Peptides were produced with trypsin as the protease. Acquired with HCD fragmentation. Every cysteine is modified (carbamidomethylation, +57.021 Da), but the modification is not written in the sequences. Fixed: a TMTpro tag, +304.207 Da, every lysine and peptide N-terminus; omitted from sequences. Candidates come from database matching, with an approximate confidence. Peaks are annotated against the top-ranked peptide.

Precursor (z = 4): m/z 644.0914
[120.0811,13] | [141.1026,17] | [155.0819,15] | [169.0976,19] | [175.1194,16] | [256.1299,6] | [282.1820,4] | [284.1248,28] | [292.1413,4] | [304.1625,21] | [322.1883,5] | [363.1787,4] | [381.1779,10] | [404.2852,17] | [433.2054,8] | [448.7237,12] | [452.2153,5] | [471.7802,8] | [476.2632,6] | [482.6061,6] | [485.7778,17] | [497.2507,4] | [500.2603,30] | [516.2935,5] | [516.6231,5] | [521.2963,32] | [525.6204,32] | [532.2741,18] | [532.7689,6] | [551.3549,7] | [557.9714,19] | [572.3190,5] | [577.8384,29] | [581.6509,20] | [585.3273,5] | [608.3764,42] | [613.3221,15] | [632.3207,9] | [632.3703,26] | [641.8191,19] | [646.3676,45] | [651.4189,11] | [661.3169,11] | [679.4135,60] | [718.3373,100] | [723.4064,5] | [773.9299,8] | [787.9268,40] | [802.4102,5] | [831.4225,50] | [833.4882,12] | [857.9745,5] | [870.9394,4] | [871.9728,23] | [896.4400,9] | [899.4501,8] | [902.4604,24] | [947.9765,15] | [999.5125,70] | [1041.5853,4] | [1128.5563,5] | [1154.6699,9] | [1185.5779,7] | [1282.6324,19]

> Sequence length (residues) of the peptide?
Peptide length = 22 residues.

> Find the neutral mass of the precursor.
Computed: 2572.336 Da. Method: (m/z − 1.00728) × 4.

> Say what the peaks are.
175.1194 [y1 +R] | 304.1625 [y2 +E] | 433.2054 [y3 +E] | 532.2741 [y4 +V] | 661.3169 [y5 +E] | 718.3373 [y6 +G] | 831.4225 [y7 +L] | 902.4604 [y8 +A] | 999.5125 [y9 +P] | 500.2603 [y9^2] | 1128.5563 [y10 +E] | 1185.5779 [y11 +G] | 1282.6324 [y12 +P] | 641.8191 [y12^2] | 802.4102 [y15^2 +ALH] | 870.9394 [y16^2 +H] | 899.4501 [y17^2 +G] | 947.9765 [y18^2 +P] | 632.3207 [y18^3] | 404.2852 [b1 +V] | 551.3549 [b2 +F] | 608.3764 [b3 +G] | 679.4135 [b4 +A] | 833.4882 [b6 +PG] | 485.7778 [b7^2 +H] | 1041.5853 [b8 +A] | 521.2963 [b8^2] | 1154.6699 [b9 +L] | 577.8384 [b9^2] | 646.3676 [b10^2 +H] | 723.4064 [b12^2 +PG] | 482.6061 [b12^3] | 787.9268 [b13^2 +E] | 525.6204 [b13^3] | 557.9714 [b14^3 +P] | 871.9728 [b15^2 +A] | 581.6509 [b15^3] | 651.4189 [a4] | 141.1026 [internal-AP-28] | 155.0819 [internal-PG] | 169.0976 [internal-AP] | 282.1820 [internal-PAL] | 284.1248 [internal-PGE] | 292.1413 [internal-PGH] | 322.1883 [internal-HAL] | 363.1787 [internal-APGH] | 381.1779 [internal-PGEP] | 452.2153 [internal-PGEPA] | 476.2632 [internal-PGHAL] | 613.3221 [internal-PGHALH] | 120.0811 [imm F]

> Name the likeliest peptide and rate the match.
VFGAPGHALHPGEPALGEVEER (confident)

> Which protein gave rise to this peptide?
Microtubule-associated protein 1A (Map1a, Q9QYR6), residues 957 to 978.

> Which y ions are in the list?
y1, y2, y3, y4, y5, y6, y7, y8, y9, y10, y11, y12, y15, y16, y17 and y18.

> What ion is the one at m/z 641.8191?
What appears at m/z 641.8191 is y12^2, namely the last 12 residues (PGEPALGEVEER), charge 2+.